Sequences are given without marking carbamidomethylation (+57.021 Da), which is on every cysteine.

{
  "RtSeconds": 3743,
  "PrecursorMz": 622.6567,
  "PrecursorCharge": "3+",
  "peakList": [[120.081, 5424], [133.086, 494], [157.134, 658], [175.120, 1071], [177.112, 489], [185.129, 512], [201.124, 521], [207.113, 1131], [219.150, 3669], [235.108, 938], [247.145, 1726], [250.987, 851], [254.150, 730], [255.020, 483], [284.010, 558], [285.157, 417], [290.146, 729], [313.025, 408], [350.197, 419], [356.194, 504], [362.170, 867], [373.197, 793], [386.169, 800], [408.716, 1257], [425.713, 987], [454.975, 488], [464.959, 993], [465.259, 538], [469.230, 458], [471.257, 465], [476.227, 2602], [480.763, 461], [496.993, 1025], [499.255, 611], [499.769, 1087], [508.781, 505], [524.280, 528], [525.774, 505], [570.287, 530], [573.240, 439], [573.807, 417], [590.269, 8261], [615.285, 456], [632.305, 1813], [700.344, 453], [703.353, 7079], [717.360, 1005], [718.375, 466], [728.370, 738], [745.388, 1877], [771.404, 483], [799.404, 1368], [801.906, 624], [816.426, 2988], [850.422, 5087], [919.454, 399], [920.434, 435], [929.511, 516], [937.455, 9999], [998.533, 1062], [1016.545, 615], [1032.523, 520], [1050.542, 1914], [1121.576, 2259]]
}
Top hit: FVDVNGIAISFLNWDR (high, 99%)
Modifications: none | Calculated mass: 1864.9472 Da | Mass error: +0.6 ppm | Matched intensity: 80% | Bonds covered: 12 of 15 | Taxon: Homo sapiens | Observed mass: 1864.948 Da
Matched peaks:
  120.081 imm(F)
  157.134 internal IA-CO
  175.120 y_1
  185.129 internal IA
  201.124 internal IS
  207.113 internal SF-CO
  219.150 a_2
  235.108 internal SF
  247.145 b_2
  285.157 internal NGI
  290.146 y_2
  356.194 internal NGIA
  362.170 b_3
  386.169 internal DVNG
  425.713 y_6 2+
  469.230 y_7 2+
  476.227 y_3
  525.774 y_8 2+
  573.240 y_4-NH3
  590.269 y_4
  632.305 b_6
  703.353 y_5
  728.370 b_7-NH3
  745.388 b_7
  799.404 b_8-NH3
  801.906 y_14-NH3 2+
  816.426 b_8
  850.422 y_6
  920.434 y_7-NH3
  929.511 b_9
  937.455 y_7
  998.533 b_10-H2O
  1016.545 b_10
  1032.523 y_8-H2O
  1050.542 y_8
  1121.576 y_9

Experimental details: Source organism: Homo sapiens. Digest: trypsin. Frag. method: HCD.